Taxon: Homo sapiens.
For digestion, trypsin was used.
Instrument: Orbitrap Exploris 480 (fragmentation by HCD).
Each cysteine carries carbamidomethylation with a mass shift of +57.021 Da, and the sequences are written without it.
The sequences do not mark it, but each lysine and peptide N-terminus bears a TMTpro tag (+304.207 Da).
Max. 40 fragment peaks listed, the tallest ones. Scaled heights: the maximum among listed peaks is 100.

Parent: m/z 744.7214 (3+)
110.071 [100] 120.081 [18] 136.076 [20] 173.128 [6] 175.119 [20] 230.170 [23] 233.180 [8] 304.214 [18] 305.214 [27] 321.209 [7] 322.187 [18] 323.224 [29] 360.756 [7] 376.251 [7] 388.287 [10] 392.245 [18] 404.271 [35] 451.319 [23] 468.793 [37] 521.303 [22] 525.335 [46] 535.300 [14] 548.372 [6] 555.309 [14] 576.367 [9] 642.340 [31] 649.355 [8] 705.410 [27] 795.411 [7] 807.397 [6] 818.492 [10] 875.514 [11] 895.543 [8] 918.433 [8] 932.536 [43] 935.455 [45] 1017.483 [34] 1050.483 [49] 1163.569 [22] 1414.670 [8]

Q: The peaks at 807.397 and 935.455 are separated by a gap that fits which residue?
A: gap=128.058; residue=glutamine (Q); residue mass=128.059

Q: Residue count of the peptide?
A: 17 residues in total.

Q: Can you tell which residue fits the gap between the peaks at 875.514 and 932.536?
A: The match is glycine (G): gap 57.022, residue mass 57.021.

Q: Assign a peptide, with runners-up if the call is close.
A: SLAELGGHLDQQVEEFR
Assignment confidence: confident, 99%
Competing matches: none

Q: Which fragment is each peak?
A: 175.119: y1; 322.187: y2; 807.397: y6; 935.455: y7; 1050.483: y8; 1163.569: y9; 1414.670: y12; 392.245: b1; 576.367: b3; 705.410: b4; 818.492: b5; 875.514: b6; 932.536: b7; 535.300: b8++; 649.355: b10++; 918.433: y7-NH3; 548.372: a3; 110.071: immonium H; 120.081: immonium F; 305.214: tag ion

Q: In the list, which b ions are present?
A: b1, b3, b4, b5, b6, b7, b8 and b10.

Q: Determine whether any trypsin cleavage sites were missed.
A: No missed sites.

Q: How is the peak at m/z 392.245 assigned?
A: m/z 392.245 is assigned as b1, that is, the first residue (S), charge 1+.